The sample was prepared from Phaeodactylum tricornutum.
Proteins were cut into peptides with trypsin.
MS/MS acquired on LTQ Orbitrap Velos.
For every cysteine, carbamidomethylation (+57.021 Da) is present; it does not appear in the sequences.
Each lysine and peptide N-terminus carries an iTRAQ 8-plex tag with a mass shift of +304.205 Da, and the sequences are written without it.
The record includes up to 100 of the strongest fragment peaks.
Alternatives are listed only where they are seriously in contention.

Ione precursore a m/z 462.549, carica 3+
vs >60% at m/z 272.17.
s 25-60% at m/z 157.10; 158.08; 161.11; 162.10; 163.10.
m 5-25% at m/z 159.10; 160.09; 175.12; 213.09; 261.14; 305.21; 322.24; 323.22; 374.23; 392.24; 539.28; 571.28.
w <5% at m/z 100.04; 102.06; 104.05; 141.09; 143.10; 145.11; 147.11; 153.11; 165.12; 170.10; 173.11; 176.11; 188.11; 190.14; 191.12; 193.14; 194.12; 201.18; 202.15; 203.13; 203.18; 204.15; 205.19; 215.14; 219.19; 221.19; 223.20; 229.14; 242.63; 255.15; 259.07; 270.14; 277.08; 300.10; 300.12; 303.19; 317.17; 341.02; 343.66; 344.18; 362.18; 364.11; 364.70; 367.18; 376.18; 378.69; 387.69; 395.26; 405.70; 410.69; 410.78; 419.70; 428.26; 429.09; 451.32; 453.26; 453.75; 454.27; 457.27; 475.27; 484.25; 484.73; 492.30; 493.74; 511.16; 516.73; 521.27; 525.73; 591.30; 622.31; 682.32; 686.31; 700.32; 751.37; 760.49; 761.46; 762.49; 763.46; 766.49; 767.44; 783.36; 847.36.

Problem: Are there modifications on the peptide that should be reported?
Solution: Yes, it bears oxidation on M2 and oxidation on M3.

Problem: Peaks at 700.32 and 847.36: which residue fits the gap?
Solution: The observed gap, 147.04, agrees with the residue mass of methionine (M) with oxidation, 147.04.

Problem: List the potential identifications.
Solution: SM[Oxidation]M[Oxidation]ESPDPR
Assignment confidence: 0.99

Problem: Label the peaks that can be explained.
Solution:
175.12,y1
272.17,y2
484.25,y4
242.63,y4(2+)
571.28,y5
700.32,y6
847.36,y7
392.24,b1
539.28,b2
686.31,b3
255.15,y2-17
682.32,y6-18
783.36,y7-64
521.27,b2-18
300.12,internal SPD
364.11,internal M[Oxidation]ES
102.06,Imm-E
104.05,Imm-M

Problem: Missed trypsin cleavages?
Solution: The peptide contains none.